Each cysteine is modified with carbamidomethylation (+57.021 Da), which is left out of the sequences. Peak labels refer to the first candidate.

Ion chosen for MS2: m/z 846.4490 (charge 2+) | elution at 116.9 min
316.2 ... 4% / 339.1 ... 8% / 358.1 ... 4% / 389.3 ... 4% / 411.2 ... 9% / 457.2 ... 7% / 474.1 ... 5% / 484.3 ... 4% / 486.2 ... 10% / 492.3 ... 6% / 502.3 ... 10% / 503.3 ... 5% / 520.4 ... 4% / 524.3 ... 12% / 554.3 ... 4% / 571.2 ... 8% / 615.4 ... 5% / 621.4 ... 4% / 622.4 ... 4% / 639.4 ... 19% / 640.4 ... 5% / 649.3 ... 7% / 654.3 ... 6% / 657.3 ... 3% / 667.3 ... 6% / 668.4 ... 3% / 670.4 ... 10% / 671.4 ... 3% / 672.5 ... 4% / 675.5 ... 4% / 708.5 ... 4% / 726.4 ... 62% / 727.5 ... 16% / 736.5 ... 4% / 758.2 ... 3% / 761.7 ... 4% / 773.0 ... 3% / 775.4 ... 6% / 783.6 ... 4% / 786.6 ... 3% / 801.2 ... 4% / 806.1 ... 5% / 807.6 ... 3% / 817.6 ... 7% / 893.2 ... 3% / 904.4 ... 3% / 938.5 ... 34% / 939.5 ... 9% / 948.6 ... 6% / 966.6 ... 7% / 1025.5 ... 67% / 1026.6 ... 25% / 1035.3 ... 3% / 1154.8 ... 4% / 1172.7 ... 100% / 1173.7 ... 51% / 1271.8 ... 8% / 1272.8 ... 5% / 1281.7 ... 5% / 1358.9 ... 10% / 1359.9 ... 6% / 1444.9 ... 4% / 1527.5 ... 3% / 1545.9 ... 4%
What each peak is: y3+ +YTK at 411.2 | y4+ +L at 524.3 | y5+ +D at 639.4 | y6+ +S at 726.4 | y8+ +VL at 938.5 | y9+ +S at 1025.5 | y10+ +F at 1172.7 | y11+ +V at 1271.8 | y12+ +S at 1358.9 | b5+ at 520.4 | b6+ +F at 667.3 | b9+ +SVL at 966.6 | b12+ +SDL at 1281.7 | b13+ +Y at 1444.9 | b14+ +T at 1545.9 | y5-H2O+ at 621.4 | y5-NH3+ at 622.4 | y6-H2O+ at 708.5 | b3-H2O+ at 316.2 | b5-H2O+ at 502.3 | b6-H2O+ at 649.3 | b7-H2O+ at 736.5 | b9-H2O+ at 948.6 | a5+ at 492.3 | y5+ isotope at 640.4 | b6+ isotope at 668.4 | y6+ isotope at 727.5 | y8+ isotope at 939.5 | y9+ isotope at 1026.6 | y10+ isotope at 1173.7 | y11+ isotope at 1272.8 | y12+ isotope at 1359.9
Peptide matches: {"LGYSVFSVLSDLYTK": "confident, 99%"}
Share of listed intensity explained: 77%; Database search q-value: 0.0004; Source protein: ABC transporter substrate-binding protein PnrA-like domain-containing protein (mhp623, Q5ZZT4); Protein's organism: Mesomycoplasma hyopneumoniae; Neutral mass: 1690.883 Da; Termini: one end was not made by the enzyme

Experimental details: Organisms in this study: Mesomycoplasma hyopneumoniae 232 and Mycoplasma feriruminatoris. Sample conditions: strain: 232; material: cells; medium: Hayflick medium without glucose with 0.5% sodium pyruvate; time: 48 h growth. The digestion used trypsin. Setup: LTQ Orbitrap Velos, CID. Low-resolution MS/MS; allow 0.5 m/z on fragment masses.